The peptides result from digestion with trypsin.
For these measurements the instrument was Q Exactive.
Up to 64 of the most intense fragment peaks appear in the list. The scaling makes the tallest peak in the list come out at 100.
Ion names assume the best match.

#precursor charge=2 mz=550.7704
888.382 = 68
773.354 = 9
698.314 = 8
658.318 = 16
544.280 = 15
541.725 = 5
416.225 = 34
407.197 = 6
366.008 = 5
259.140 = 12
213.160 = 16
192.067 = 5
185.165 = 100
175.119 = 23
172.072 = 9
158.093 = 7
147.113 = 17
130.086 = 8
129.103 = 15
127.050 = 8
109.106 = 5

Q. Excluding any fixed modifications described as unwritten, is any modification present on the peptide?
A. No reportable modification.

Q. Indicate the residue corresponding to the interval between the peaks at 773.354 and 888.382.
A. A gap of 115.028 fits aspartate (D), residue mass 115.027.

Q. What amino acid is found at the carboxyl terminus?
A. R = arginine.

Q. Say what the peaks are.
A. 185.165 = a2, 888.382 = y9, 416.225 = y4, 175.119 = y1, 213.160 = b2, 544.280 = y6, 773.354 = y8, 172.072 = internal-NG, 158.093 = y1-NH3

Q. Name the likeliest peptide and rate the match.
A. LVDDNGAPSGR (99%)

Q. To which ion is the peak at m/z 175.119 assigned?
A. Ion y1 is the peak at m/z 175.119: the last residue (R), charge 1+.

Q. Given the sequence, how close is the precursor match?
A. The deviation from the calculated m/z of 550.7702 is +0.4 ppm.